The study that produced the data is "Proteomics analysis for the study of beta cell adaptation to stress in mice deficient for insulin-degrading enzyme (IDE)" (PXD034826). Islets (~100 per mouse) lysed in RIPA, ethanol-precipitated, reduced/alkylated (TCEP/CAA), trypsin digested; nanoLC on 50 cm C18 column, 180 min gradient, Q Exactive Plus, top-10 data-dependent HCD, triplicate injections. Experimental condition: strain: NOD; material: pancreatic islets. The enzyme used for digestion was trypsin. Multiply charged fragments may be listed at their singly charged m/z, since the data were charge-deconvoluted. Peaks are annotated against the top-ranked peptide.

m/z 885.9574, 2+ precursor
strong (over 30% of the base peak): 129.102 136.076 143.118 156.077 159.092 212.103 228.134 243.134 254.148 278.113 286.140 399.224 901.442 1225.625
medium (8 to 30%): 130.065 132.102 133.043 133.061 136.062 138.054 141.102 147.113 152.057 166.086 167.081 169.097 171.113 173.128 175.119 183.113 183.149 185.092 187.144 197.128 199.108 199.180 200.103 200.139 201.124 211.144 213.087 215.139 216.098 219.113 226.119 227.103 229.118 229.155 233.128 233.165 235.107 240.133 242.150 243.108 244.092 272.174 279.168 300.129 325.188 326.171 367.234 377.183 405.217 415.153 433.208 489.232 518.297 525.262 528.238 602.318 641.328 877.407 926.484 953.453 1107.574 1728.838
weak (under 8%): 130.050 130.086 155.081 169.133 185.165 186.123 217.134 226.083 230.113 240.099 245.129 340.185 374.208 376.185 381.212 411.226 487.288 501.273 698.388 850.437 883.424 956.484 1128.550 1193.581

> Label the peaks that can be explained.
y8	901.442
y11	1225.625
immonium Y	136.076
a2	143.118
y1	156.077
int(GLD)	286.140
b4	399.224
b2	171.113
int(PNL)	325.188
y4	415.153
y6	641.328
int(GLDF)	433.208
y5	528.238
y3	300.129
y2	243.108
int(PYLID)	602.318
y10	1128.550
int(PNLPYL)	698.388
int(LDF)	376.185
int(LPY)	374.208
y8-H2O	883.424
b4-H2O	381.212
int(LPYL)	487.288

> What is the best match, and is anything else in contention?
LGLDFPNLPYLIDGSH (0.98)

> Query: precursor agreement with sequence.
Computed m/z 885.9567, giving +0.8 ppm error.

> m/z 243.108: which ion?
You are looking at y2 at m/z 243.108, which corresponds to the last 2 residues (SH), charge 1+.